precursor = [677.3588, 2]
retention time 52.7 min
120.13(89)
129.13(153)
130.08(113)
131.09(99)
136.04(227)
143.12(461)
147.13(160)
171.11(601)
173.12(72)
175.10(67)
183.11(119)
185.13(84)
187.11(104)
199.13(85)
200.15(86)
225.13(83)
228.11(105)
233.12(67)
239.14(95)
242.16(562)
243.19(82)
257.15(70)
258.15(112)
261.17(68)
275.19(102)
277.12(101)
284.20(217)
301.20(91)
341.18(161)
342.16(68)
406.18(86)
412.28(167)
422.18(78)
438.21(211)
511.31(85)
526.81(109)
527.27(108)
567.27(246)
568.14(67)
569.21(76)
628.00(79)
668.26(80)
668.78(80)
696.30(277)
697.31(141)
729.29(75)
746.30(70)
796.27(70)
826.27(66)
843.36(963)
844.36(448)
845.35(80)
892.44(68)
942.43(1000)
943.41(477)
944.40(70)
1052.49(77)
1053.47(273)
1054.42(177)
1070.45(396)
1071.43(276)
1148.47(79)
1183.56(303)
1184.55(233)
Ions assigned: y1 +K = 147.13 | y2 +Q = 275.19 | y3 +Y = 438.21 | y4 +E = 567.27 | y5 +E = 696.30 | y6 +F = 843.36 | y6^2+ = 422.18 | y7 +V = 942.43 | y8 +Q = 1070.45 | y9 +L = 1183.56 | b2 +AV = 171.11 | b3 +L = 284.20 | b4 +Q = 412.28 | b5 +V = 511.31 | y1-18 = 129.13 | y2-18 = 257.15 | y2-17 = 258.15 | y6-17 = 826.27 | y8-18 = 1052.49 | y8-17 = 1053.47 | a2 = 143.12 | parent-18^2+ = 668.26 | imm. F = 120.13 | imm. Y = 136.04 | y4 13C = 568.14 | y5 13C = 697.31 | y6 13C = 844.36 | y7 13C = 943.41 | y8-17 13C = 1054.42 | y8 13C = 1071.43 | y9 13C = 1184.55
Proposed peptide: AVLQVFEEYQK
Confidence: confident, 99%
Modifications: none; Calculated monoisotopic mass: 1352.6976 Da; Precursor mass error: +4.0 ppm; Measured neutral mass: 1352.703 Da; Order taken from the database: A1-V2

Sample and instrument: Protease for the digest: trypsin. Acquisition: HCD on Orbitrap Fusion. Fragments were measured at unit resolution, so match them within 0.5 m/z.